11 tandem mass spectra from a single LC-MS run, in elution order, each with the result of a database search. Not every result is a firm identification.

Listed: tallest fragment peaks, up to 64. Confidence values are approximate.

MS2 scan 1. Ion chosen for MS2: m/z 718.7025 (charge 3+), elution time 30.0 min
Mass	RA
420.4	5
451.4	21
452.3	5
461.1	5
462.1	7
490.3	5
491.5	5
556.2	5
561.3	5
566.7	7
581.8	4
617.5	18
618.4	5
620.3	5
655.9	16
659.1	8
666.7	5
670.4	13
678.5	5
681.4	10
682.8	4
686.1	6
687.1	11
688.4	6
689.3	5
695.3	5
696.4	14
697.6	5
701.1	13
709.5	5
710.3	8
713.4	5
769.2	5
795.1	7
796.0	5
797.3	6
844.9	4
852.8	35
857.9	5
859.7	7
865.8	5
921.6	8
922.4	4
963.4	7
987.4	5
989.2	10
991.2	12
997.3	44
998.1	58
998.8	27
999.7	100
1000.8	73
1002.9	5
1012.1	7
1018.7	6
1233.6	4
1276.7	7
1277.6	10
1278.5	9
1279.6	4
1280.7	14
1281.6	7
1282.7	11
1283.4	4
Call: unassigned

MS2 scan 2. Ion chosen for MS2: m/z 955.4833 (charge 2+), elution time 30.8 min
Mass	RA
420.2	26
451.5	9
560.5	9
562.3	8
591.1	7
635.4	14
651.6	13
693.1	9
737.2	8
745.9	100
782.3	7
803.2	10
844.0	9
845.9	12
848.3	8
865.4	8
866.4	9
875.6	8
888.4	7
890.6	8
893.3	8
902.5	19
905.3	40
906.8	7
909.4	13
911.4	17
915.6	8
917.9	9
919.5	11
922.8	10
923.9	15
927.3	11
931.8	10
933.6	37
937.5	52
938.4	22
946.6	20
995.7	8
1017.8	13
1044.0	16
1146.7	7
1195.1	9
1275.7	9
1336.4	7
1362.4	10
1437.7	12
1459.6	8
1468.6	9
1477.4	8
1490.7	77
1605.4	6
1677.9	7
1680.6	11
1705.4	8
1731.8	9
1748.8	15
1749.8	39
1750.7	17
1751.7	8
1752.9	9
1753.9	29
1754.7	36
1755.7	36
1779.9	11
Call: (+304.21)-DGASEEETNLSK(+304.21), carrying a sodium ion in place of a proton (+21.982 Da) at an undetermined site, very likely
Identified fragments: y1+ 451.5, y3+ 651.6, y5+ 866.4, y6+ 1017.8, y7+ 1146.7, y8+ 1275.7, y9+ 1362.4, y11+ 1490.7, y11++ 745.9, b1+ 420.2, b4+ 635.4, b6+ 893.3, b11+ 1459.6, b6-H2O+ 875.6, a6+ 865.4, precursor-H2O++ 946.6

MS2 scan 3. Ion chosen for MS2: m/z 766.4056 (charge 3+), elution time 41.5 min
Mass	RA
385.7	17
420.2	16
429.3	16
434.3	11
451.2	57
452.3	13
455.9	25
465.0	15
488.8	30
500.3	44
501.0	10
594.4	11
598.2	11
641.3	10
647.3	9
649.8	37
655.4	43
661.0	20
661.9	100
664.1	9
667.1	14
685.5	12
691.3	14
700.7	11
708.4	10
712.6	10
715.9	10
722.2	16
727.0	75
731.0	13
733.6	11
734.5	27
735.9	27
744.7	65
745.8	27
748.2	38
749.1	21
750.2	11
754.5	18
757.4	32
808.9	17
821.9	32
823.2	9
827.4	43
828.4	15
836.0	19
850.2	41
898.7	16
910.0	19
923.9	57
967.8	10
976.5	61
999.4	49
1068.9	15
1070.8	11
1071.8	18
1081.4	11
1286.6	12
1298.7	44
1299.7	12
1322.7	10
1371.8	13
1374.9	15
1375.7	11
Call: (+304.21)-THQVSAAPTS(+27.99)SAGDGFK(+304.21), long shot; or (+304.21)-THQVSAAPTSS(+27.99)AGDGFK(+304.21), long shot; or (+304.21)-THQVSAAPT(+27.99)SSAGDGFK(+304.21), long shot
The fragments leave the site open.
Identified fragments (first sequence): y1+ 451.2, y2+ 598.2, y3+ 655.4, y5+ 827.4, y10+ 1298.7, y10++ 649.8, y11++ 685.5, b5++ 429.3, b6++ 465.0, b7+ 999.4, b7++ 500.3, b12++ 735.9, b14++ 821.9, b15++ 850.2, b16++ 923.9, y1-NH3+ 434.3, b11-H2O++ 691.3, b12-H2O++ 727.0, b4++ or y4++ 385.7, y1+ M+1 452.3, y5+ M+1 828.4, y10+ M+1 1299.7

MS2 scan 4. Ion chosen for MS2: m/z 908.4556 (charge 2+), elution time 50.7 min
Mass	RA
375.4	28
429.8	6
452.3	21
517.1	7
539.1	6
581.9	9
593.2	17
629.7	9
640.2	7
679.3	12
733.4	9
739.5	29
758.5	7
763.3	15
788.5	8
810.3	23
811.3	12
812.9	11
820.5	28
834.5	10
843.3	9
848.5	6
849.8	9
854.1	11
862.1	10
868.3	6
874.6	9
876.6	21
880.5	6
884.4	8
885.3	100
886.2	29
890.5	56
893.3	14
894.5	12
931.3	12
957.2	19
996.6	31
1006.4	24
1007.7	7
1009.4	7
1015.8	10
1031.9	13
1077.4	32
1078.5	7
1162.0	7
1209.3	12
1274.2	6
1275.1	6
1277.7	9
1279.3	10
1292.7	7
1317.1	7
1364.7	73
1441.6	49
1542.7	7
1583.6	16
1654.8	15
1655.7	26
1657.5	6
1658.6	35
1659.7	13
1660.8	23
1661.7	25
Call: (+304.21)-FSTVAGESGS(+27.99)ADTVR, likely; or (+304.21)-FSTVAGES(+27.99)GSADTVR, long shot
The fragments leave the site open.
Identified fragments (first sequence): y3+ 375.4, y7+ 733.4, y8+ 820.5, y10+ 1006.4, y11+ 1077.4, y13+ 1277.7, y14+ 1364.7, b1+ 452.3, b3+ 640.2, b4+ 739.5, b5+ 810.3, b7+ 996.6, b12+ 1441.6, b13+ 1542.7, b5+ M+1 811.3, y11+ M+1 1078.5

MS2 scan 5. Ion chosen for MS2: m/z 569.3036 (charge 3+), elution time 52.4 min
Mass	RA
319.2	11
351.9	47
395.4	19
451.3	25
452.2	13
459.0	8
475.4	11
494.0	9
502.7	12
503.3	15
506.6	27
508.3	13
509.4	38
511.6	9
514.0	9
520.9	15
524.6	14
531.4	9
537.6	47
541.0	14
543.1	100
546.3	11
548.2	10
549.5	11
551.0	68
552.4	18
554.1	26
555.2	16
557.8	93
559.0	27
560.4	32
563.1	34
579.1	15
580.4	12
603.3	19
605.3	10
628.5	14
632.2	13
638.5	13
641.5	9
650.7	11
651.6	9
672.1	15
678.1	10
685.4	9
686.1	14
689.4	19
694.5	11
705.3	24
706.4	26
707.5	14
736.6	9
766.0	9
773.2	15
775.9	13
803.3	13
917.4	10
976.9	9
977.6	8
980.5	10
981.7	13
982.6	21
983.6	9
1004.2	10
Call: (+304.21)-GIQVSNNGPCLGSR, near certain
Cleavages seen: 8 of 13
Identified fragments: y3+ 319.2, y6+ 632.2, y7+ 689.4, y8+ 803.3, y9+ 917.4, y10++ 502.7, y11++ 552.4, b2+ 475.4, b3+ 603.3, b4++ 351.9, b7++ 509.4, b8++ 537.6, b11++ 694.5, b4-NH3+ or b11-H2O++ 685.4

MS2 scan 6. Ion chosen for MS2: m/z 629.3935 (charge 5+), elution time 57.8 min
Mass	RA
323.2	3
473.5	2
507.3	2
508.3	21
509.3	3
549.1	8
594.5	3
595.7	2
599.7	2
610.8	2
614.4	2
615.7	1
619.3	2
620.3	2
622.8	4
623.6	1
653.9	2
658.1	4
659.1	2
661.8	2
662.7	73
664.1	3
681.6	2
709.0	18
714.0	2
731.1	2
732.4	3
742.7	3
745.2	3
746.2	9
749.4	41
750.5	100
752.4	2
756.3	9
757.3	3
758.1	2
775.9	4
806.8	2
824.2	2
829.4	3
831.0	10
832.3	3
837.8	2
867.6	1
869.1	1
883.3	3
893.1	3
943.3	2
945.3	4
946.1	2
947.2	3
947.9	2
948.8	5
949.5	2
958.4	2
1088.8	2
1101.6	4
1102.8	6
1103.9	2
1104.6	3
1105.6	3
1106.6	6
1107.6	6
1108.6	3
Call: unknown

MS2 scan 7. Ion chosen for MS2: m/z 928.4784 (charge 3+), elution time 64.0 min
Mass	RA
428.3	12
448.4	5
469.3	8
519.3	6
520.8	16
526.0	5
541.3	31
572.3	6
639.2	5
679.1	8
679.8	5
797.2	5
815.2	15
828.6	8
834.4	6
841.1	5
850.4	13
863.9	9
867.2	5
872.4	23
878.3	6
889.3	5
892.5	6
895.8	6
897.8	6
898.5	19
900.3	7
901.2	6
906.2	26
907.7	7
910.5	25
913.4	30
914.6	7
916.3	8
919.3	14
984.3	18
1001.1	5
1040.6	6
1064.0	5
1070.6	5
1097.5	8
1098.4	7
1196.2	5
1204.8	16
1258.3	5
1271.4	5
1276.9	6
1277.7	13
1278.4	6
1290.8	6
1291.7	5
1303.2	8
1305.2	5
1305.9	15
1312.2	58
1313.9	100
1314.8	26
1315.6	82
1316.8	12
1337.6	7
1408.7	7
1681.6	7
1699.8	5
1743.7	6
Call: unidentified

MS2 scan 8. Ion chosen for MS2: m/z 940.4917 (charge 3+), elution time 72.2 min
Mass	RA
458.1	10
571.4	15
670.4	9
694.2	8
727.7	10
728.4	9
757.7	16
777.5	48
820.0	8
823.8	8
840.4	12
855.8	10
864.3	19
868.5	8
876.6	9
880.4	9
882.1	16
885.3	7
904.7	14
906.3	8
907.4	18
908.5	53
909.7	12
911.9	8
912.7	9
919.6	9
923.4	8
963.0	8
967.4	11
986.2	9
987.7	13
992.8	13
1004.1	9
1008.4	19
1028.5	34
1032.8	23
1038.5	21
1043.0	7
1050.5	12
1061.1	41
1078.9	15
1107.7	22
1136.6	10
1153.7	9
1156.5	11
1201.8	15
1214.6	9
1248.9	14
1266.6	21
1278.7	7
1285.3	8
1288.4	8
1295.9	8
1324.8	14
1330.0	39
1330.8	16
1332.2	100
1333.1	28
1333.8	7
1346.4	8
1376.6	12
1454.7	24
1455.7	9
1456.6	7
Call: none found

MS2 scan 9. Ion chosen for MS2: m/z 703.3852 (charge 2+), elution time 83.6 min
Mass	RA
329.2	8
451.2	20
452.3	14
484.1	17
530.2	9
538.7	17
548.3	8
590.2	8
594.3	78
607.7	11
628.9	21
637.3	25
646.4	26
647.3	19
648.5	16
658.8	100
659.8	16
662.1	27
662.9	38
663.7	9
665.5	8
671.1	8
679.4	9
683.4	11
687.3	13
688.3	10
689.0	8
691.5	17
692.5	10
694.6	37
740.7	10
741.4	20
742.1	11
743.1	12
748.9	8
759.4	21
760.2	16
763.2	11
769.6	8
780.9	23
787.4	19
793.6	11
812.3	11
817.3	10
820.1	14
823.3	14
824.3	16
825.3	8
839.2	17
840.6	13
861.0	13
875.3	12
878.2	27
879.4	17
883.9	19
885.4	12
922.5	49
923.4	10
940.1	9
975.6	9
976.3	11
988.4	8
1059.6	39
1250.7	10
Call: (+304.21)-ILDIYHQEA, near certain
Cleavages seen: 8 of 8; Peptide ends: one end was not made by the enzyme
Identified fragments: y4+ 484.1, y7+ 875.3, y8+ 988.4, b3+ 646.4, b4+ 759.4, b5+ 922.5, b6+ 1059.6, b7++ 594.3, b8++ 658.8, b4-H2O+ 741.4, precursor-H2O++ 694.6, b5+ M+1 923.4

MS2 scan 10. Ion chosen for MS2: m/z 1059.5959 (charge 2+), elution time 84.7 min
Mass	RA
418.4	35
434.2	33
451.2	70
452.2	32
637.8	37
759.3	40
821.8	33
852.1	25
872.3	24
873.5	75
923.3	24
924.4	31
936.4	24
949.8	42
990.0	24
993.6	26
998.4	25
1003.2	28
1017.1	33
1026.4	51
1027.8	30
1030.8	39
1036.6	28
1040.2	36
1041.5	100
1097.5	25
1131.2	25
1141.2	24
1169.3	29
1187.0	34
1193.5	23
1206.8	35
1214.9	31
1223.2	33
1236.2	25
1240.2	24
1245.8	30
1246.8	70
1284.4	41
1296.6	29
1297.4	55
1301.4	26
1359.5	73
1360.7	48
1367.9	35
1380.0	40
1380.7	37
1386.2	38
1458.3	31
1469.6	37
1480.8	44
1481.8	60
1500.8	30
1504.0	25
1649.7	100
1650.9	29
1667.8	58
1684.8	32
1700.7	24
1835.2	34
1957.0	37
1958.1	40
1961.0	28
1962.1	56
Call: (+304.21)-IYTLEEQ(+0.98)DAISVK(+304.21), likely; or (+304.21)-IYTLEEQDAISVK(+304.21) as its M+1 isotope, long shot
Either deamidation, or the instrument picked a heavier isotope.
Identified fragments (first sequence): y1+ 451.2, y6+ 936.4, y12+ 1700.7, b1+ 418.4, b5+ 924.4, b8+ 1297.4, b10+ 1481.8, b12+ 1667.8

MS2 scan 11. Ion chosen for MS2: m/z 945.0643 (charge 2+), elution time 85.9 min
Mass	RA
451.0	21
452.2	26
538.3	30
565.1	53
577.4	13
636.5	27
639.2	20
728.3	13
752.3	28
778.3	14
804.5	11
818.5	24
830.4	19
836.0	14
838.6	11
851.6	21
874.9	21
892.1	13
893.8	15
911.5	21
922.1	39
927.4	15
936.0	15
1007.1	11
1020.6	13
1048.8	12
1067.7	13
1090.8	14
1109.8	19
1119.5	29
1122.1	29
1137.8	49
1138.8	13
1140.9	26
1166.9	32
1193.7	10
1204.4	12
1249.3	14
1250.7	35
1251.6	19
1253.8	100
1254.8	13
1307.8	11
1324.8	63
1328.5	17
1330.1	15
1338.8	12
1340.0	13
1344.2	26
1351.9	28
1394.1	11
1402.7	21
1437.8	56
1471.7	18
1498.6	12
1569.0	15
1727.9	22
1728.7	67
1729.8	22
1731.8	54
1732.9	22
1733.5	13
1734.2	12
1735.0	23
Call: (+304.21)-FLASVS(+27.99)TVLTSK(+304.21), long shot; or (+304.21)-FIASVS(+27.99)TVLTSK(+304.21), long shot; or (+304.21)-FLASVST(+27.99)VLTSK(+304.21), long shot
Identified fragments (first sequence): y2+ 538.3, y3+ 639.2, y4+ 752.3, y5+ 851.6, y7+ 1067.7, y8+ 1166.9, y9+ 1253.8, y10+ 1324.8, y11+ 1437.8, b1+ 452.2, b2+ 565.1, b3+ 636.5, b8+ 1137.8, b9+ 1250.7, b10+ 1351.9, b5-H2O+ 804.5, b7-H2O+ 1020.6, b8-H2O+ 1119.5, precursor-H2O++ 936.0, b8+ M+1 1138.8, b9+ M+1 1251.6, y9+ M+1 1254.8

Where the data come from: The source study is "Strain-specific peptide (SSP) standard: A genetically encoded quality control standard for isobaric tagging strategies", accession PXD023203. The biological material was derived from Mus musculus. Protease: trypsin. Which instrument and fragmentation? Orbitrap Eclipse and CID. MS2 resolution: low (0.5 m/z tolerance).